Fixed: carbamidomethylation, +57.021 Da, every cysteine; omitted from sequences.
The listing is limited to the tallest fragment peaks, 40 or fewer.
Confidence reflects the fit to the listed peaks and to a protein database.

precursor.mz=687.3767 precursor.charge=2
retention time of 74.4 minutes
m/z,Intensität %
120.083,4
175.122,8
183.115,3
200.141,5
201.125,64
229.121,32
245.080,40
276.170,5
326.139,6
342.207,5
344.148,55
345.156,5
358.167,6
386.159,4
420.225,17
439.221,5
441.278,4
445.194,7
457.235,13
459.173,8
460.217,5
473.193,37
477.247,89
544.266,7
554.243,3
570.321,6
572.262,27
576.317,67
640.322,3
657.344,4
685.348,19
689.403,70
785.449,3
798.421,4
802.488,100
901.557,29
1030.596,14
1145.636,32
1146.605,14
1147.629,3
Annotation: {"802.488": "y8", "477.247": "y5", "689.403": "y7", "576.317": "y6", "201.125": "a2", "344.148": "b3", "245.080": "int(DE)", "473.193": "b4", "1145.636": "y11", "229.121": "b2", "901.557": "y9", "572.262": "b5", "685.348": "b6", "420.225": "y4", "1030.596": "y10", "457.235": "int(IDEV)", "175.122": "y1", "445.194": "a4", "544.266": "a5", "358.167": "int(IDE)", "326.139": "b3-H2O", "460.217": "y5-NH3", "342.207": "int(EVI)", "276.170": "y2"}
Leading candidate: DIDEVILVGGSTR
Est. probability: 0.75

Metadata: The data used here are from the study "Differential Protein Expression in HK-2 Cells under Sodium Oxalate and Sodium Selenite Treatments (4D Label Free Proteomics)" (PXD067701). Sampled organism(s): Homo sapiens. Sample details: strain: HK-2; material: cells. The sample was digested using trypsin. Peptides were fragmented with HCD and the spectra were recorded on Q Exactive.